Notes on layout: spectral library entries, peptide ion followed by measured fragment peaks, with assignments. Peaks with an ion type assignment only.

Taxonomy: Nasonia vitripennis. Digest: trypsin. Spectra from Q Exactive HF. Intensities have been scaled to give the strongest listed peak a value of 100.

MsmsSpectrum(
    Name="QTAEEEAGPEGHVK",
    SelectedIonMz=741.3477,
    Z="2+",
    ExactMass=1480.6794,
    ions={110.071: (15, "H immonium"), 129.102: (61, "y1-H2O"), 147.112: (33, "y1"), 201.087: (27, "AE internal"), 212.103: (12, "b2-H2O"), 213.088: (12, "b2-NH3"), 230.113: (42, "b2"), 259.092: (24, "EE internal"), 330.129: (12, "AEE internal"), 413.163: (22, "b4-NH3"), 440.259: (25, "y4"), 542.212: (12, "b5-NH3"), 609.746: (28, "b12-H2O(2+)"), 666.354: (32, "y6"), 723.374: (98, "y7"), 732.336: (100, "precursor-H2O(2+)"), 794.415: (82, "y8"), 923.463: (48, "y9"), 1052.493: (47, "y10"), 1181.541: (27, "y11"), 1252.584: (59, "y12")}
)
ID confidence: near certain

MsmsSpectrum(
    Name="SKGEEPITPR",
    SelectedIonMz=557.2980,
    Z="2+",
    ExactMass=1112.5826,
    ions={84.081: (77, "K-NH3 immonium"), 86.097: (23, "L/I immonium"), 175.119: (33, "y1"), 198.124: (15, "b2-H2O"), 199.108: (10, "b2-NH3"), 216.134: (40, "b2"), 255.145: (11, "b3-H2O"), 272.171: (11, "y2"), 513.783: (14, "y9(2+)"), 531.243: (10, "b5"), 583.356: (59, "y5"), 712.401: (20, "y6"), 841.442: (10, "y7"), 898.461: (100, "y8")}
)
ID confidence: near certain

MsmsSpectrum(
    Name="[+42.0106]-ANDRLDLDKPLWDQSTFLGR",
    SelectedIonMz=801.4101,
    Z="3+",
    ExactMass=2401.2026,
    ions={175.119: (10, "y1"), 183.149: (27, "PL-CO internal"), 211.144: (19, "PL internal"), 232.139: (12, "y2"), 492.293: (9, "y4"), 499.223: (7, "b4"), 512.250: (13, "PLWD internal"), 590.800: (14, "b10(2+)"), 593.342: (14, "y5"), 647.346: (11, "b11(2+)"), 660.340: (38, "y11(2+)"), 680.372: (34, "y6"), 724.388: (9, "y12(2+)"), 724.888: (12, "y12(2+) isotope"), 727.336: (44, "b6"), 791.406: (11, "y7-NH3"), 795.401: (9, "precursor-H2O(3+)"), 795.734: (17, "precursor-NH3(3+)"), 797.896: (19, "b13(2+)"), 808.429: (56, "y7"), 838.450: (7, "y14(2+)"), 840.420: (30, "b7"), 923.456: (79, "y8"), 955.447: (100, "b8"), 1083.541: (81, "b9"), 1109.535: (94, "y9"), 1222.620: (26, "y10"), 1319.676: (53, "y11")}
)
ID confidence: near certain

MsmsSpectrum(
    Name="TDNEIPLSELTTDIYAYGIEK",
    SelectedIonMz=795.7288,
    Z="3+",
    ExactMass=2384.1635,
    ions={183.149: (19, "IP-CO internal"), 211.144: (17, "IP internal"), 217.081: (30, "b2"), 244.092: (24, "NE internal"), 258.144: (13, "y2-H2O"), 276.155: (15, "y2"), 330.165: (12, "LSE internal"), 331.123: (14, "b3"), 357.174: (19, "NEI internal"), 427.219: (31, "PLSE internal"), 443.142: (14, "b4-NH3"), 446.259: (37, "y4"), 460.166: (85, "b4"), 540.300: (24, "PLSEL internal"), 545.254: (19, "a5"), 556.225: (18, "b5-NH3"), 573.249: (48, "b5"), 609.323: (47, "y5"), 641.349: (16, "PLSELT internal"), 680.360: (52, "y6"), 843.423: (100, "y7"), 956.507: (32, "y8"), 999.460: (20, "b9"), 1071.533: (44, "y9"), 1172.580: (44, "y10"), 1273.628: (48, "y11")}
)
ID confidence: near certain

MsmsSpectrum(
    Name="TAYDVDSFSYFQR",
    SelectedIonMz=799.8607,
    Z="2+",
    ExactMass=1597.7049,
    ions={120.081: (33, "F immonium"), 136.075: (94, "Y immonium"), 145.097: (36, "a2"), 173.091: (39, "b2"), 175.118: (33, "y1"), 251.102: (6, "SY internal"), 279.096: (32, "YD internal"), 336.155: (5, "b3"), 350.133: (6, "AYD internal"), 433.167: (5, "b4-H2O"), 450.246: (11, "y3"), 451.180: (28, "b4"), 613.304: (14, "y4"), 700.339: (36, "y5"), 847.411: (22, "y6"), 934.439: (58, "y7"), 1049.466: (100, "y8"), 1148.539: (43, "y9"), 1263.562: (42, "y10"), 1426.622: (20, "y11")}
)
ID confidence: near certain

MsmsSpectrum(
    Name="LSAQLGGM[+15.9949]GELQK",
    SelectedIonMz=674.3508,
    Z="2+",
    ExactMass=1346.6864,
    ions={101.071: (17, "Q immonium"), 129.102: (34, "y1-H2O"), 130.086: (8, "y1-NH3"), 147.113: (18, "y1"), 159.077: (9, "SA internal"), 173.129: (15, "a2"), 183.113: (28, "b2-H2O"), 200.103: (34, "AQ internal"), 201.123: (36, "b2"), 242.149: (7, "QL internal"), 254.149: (22, "b3-H2O"), 258.144: (8, "y2-NH3"), 275.171: (9, "y2"), 287.134: (21, "SAQ internal"), 372.224: (7, "a4"), 382.207: (7, "b4-H2O"), 388.256: (11, "y3"), 400.219: (29, "b4"), 513.303: (8, "b5"), 529.767: (12, "y10-H2O(2+)"), 574.319: (13, "y5"), 714.377: (7, "y7-CH4SO"), 771.399: (41, "y8-CH4SO"), 778.376: (16, "y7"), 835.396: (100, "y8"), 884.481: (21, "y9-CH4SO"), 948.482: (54, "y9"), 1059.506: (8, "y10-NH3"), 1076.540: (7, "y10"), 1147.572: (8, "y11")}
)
ID confidence: near certain